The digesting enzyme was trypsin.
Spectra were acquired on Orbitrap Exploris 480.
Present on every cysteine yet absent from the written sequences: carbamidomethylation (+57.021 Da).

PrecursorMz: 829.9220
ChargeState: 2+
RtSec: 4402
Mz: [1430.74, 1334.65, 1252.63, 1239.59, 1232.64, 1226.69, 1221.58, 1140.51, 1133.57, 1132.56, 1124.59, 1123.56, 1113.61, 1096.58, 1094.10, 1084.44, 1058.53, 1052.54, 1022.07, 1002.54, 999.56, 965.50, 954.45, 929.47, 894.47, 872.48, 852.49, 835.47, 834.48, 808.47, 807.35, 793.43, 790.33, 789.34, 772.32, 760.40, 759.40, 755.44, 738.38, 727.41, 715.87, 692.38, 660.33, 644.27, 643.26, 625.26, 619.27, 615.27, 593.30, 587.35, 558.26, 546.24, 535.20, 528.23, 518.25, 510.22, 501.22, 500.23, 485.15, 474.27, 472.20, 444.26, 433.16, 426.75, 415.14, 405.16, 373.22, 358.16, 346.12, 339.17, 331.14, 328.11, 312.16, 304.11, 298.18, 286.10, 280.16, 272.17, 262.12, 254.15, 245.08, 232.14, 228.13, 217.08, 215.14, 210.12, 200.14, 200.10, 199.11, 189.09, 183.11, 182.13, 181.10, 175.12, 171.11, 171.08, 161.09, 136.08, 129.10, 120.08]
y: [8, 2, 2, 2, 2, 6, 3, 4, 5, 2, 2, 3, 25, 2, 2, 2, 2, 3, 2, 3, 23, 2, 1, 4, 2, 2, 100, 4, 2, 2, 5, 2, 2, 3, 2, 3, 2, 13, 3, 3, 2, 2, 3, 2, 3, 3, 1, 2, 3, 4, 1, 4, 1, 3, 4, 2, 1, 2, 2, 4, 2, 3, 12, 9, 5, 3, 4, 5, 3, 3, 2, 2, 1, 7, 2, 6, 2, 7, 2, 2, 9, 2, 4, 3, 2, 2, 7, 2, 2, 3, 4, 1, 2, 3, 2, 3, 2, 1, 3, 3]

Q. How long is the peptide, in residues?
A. Residue count: 15.

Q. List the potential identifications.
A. STDELNFPPALTTPR
Assignment confidence: very high, 99%

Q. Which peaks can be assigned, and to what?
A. 120.08 -> immonium F, 161.09 -> a(2), 171.08 -> b(2)-18, 171.11 -> internal-TP-28, 175.12 -> y(1), 181.10 -> internal-TP-18, 189.09 -> b(2), 199.11 -> internal-TP, 200.14 -> internal-LN-28, 215.14 -> internal-LT, 217.08 -> internal-TD, 228.13 -> internal-LN, 245.08 -> internal-DE, 262.12 -> internal-NF, 272.17 -> y(2), 286.10 -> b(3)-18, 304.11 -> b(3), 328.11 -> internal-TDE-18, 346.12 -> internal-TDE, 358.16 -> internal-DEL, 373.22 -> y(3), 405.16 -> a(4), 415.14 -> b(4)-18, 426.75 -> y(8)^2, 433.16 -> b(4), 474.27 -> y(4), 518.25 -> a(5), 528.23 -> b(5)-18, 546.24 -> b(5), 587.35 -> y(5), 643.26 -> b(6)-17, 755.44 -> y(7), 789.34 -> b(7)-18, 790.33 -> b(7)-17, 807.35 -> b(7), 834.48 -> y(8)-18, 835.47 -> y(8)-17, 852.49 -> y(8), 999.56 -> y(9), 1096.58 -> y(10)-17, 1113.61 -> y(10), 1226.69 -> y(11)